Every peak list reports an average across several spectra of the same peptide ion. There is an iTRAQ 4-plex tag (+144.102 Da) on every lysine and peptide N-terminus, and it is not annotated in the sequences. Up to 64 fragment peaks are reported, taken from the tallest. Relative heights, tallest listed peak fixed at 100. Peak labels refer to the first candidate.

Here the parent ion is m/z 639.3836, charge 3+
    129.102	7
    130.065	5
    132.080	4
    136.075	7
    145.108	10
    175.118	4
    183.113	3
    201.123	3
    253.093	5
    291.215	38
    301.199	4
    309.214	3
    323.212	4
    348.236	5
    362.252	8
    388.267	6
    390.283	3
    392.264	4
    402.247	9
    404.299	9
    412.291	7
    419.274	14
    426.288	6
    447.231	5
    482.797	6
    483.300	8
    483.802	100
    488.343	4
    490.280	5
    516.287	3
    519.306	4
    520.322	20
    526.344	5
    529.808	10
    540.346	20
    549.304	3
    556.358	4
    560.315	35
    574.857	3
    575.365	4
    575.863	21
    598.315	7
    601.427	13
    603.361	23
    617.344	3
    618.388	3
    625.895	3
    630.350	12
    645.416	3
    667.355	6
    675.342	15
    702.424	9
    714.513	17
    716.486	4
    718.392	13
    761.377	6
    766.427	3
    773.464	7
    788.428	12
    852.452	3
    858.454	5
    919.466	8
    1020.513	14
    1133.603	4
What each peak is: 291.22 y1, 362.25 y2, 419.27 y3, 520.32 y4, 667.36 y5, 766.43 y6, 488.34 b2, 601.43 b3, 714.51 b4, 426.29 b5(2+), 483.80 b6(2+), 540.35 b7(2+), 575.86 b8(2+), 402.25 y3-NH3, 603.36 y5-CH4SO, 702.42 y6-CH4SO, 773.46 y7-CH4SO, 253.09 internal-HD, 145.11 cleaved tag
Peptide: KALIHDIAVM(ox)TGAK - 99%
PTMs: oxidation on M10
Matched intensity: 53%
Backbone bonds with an ion: 12 of 13
Residues whose order the peaks leave open: K1-A2

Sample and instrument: Species: Plasmodium falciparum. Dissociation method: HCD.